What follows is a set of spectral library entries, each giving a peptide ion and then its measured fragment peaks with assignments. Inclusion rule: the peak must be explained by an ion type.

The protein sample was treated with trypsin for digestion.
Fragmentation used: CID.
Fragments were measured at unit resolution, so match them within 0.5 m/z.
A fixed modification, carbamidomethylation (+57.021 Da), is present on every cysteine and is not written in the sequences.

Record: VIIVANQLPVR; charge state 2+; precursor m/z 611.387
213.10	17	b2
326.16	19	b3
371.18	100	y3
372.14	25	y3 isotope
425.14	18	b4
484.21	36	y4
485.22	10	y4 isotope
505.09	42	y9^2
602.16	22	precursor-18^2
726.34	25	y6
727.22	12	y6 isotope
738.28	19	b7
739.36	10	b7 isotope
797.31	36	y7
798.30	14	y7 isotope
851.38	61	b8
852.41	23	b8 isotope
896.38	28	y8
897.39	12	y8 isotope
1009.37	22	y9
1010.46	13	y9 isotope
1047.54	9	b10
Assignment confidence: confident

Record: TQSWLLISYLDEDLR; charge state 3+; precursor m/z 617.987
288.11	8	y2
403.20	9	y3
421.91	14	b7^2
462.36	20	y7^2
465.39	17	b8^2
505.61	11	y8^2
532.19	11	y4
537.92	72	b9-18^2
562.36	12	y9^2
603.47	100	b10^2
647.27	63	y5
648.19	32	y5 isotope
725.52	22	b12^2
729.32	24	b6
760.26	37	y6
761.14	16	y6 isotope
842.35	20	b7
1010.36	15	y8
Assignment confidence: confident